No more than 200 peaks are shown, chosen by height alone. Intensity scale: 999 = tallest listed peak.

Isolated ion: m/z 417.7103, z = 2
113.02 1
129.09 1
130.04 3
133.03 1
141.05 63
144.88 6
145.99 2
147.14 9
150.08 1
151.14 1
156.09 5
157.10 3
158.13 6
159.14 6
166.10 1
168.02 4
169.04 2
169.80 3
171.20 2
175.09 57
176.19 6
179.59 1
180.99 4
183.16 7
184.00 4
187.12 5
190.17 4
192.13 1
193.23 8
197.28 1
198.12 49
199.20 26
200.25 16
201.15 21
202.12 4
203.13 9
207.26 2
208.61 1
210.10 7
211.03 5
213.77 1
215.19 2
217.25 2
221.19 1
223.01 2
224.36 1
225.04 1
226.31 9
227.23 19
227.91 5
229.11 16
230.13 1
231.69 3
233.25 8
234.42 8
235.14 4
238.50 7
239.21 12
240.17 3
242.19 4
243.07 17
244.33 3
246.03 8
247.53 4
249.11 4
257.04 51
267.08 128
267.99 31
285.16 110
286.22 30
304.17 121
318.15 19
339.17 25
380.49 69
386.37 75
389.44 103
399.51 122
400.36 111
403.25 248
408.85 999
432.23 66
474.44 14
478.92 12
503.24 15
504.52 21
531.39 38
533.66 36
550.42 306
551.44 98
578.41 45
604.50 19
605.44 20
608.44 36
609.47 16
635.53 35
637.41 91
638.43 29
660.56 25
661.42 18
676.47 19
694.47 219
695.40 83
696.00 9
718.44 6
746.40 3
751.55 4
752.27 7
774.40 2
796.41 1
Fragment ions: 141.05 b2 | 175.09 y1 | 198.12 b3 | 267.08 b4-H2O | 285.16 b4 | 304.17 y2 | 403.25 y3 | 408.85 parent-H2O^2 | 432.23 b5 | 531.39 b6 | 550.42 y4 | 551.44 y4+i | 637.41 y5 | 638.43 y5+i | 694.47 y6 | 695.40 y6+i
Suggested sequence: [Delta:H(2)C(2)]-GGGSFVER
Estimated confidence: high
Not ruled out: n/a
PTMs: an acetaldehyde adduct on the N-terminus
Monoisotopic mass: 833.4032 Da
Precursor mass error: +3.4 ppm
Matched intensity: 67%
Cleavages seen: 6 of 7
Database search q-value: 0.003
Source protein: SH3KBP1-binding protein 1 (SHKBP1, Q8TBC3)
Protein positions: 659-666
Species: Homo sapiens
Precursor neutral mass: 833.406 Da
Residues the ladder does not order: G1-G2

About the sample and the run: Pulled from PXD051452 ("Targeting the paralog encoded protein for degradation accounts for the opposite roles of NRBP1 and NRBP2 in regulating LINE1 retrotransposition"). The biological source of the sample is Homo sapiens. The sample: strain: MCF-7; material: cells; extract: immunoprecipitate, in-gel trypsin digest. For digestion, trypsin was used. Fragment masses are of low resolution, good to about 0.5 m/z.